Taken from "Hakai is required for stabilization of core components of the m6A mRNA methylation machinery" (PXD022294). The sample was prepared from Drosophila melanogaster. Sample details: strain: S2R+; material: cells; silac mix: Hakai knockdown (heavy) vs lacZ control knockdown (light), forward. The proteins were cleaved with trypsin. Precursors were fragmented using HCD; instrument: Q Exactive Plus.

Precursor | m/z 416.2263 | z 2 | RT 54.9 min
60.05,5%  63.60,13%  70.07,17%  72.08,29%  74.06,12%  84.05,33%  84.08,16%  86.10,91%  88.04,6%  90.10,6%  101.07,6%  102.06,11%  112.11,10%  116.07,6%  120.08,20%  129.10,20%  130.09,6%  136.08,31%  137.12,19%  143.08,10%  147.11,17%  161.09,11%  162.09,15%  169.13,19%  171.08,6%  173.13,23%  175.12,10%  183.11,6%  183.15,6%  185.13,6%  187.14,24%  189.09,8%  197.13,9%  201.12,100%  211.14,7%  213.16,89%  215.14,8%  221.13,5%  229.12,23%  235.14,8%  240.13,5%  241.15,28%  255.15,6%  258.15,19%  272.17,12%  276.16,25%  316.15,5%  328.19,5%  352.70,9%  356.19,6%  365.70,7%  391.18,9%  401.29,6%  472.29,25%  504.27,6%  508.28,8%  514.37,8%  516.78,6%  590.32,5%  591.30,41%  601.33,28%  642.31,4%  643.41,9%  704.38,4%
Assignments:
y1 +K	147.11
y2 +E	276.16
y3 +D	391.18
y4 +I	504.27
y5 +S	591.30
y6 +L	704.38
y6^2	352.70
b2 +(+26)-TL	241.15
b3 +S	328.19
y1-H2O	129.10
y1-NH3	130.09
y2-H2O	258.15
a2	213.16
int. SID	316.15
imm. S	60.05
imm. T	74.06
imm. E-H2O	84.05
imm. K-NH3	84.08
imm. L/I	86.10
imm. D	88.04
imm. E	102.06
Proposed sequence: (+26)-TLSIDEK 80%
Neutral mass: 830.438 Da